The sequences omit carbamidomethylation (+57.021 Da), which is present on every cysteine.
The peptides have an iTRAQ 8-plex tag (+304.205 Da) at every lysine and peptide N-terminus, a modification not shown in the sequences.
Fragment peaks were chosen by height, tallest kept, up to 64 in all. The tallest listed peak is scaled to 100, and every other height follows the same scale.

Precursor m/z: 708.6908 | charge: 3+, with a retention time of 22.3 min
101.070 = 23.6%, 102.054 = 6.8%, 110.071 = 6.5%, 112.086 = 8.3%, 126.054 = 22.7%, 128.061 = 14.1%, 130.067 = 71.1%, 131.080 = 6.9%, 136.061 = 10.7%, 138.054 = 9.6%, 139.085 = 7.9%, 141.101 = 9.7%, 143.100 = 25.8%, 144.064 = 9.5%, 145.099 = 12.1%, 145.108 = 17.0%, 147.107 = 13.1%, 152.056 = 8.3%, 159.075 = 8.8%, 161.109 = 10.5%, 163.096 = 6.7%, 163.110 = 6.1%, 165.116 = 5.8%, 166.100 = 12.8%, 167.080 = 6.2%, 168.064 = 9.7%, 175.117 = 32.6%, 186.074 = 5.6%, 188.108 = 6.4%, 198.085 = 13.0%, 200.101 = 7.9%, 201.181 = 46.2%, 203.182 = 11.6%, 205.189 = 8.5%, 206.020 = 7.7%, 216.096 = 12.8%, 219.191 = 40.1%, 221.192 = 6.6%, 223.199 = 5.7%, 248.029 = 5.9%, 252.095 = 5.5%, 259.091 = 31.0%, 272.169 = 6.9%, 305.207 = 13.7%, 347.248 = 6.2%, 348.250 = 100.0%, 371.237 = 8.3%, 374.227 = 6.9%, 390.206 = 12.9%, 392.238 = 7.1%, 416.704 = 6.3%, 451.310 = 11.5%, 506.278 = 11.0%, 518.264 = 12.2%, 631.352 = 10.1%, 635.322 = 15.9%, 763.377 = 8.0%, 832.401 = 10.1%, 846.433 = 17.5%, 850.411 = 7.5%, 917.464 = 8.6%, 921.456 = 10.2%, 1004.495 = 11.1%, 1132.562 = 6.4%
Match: SNEQSAAQSASQIQSQR - confident
Modifications: only the fixed ones; Calculated mass: 2123.0510 Da; Cleavages seen: 14 of 16; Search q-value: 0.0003; Protein's organism: Drosophila melanogaster
Labelled peaks: 175.117 is y(1), 101.070 is Imm-Q, 846.433 is y(7), 635.322 is b(3), 305.207 is whole tag, 390.206 is y(3), 518.264 is y(4), 1004.495 is y(9), 506.278 is b(2), 921.456 is b(6), 631.352 is y(5), 832.401 is b(5)-H2O, 917.464 is y(8), 112.086 is Imm-R-NH3, 763.377 is b(4), 850.411 is b(5), 392.238 is b(1), 102.054 is Imm-E, 1132.562 is y(10)

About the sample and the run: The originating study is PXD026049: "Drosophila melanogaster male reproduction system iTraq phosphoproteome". Sample organism: Drosophila melanogaster. Sample details: material: male reproductive system (testis, accessory gland, ejaculatory duct, ejaculatory bulb); extract: TiO2 phosphopeptide enrichment; mixed conditions: Wolbachia wMel-infected and uninfected males, 3 replicates each. Protease: trypsin. The mass spectrometer used was Q Exactive HF, with HCD as the fragmentation method.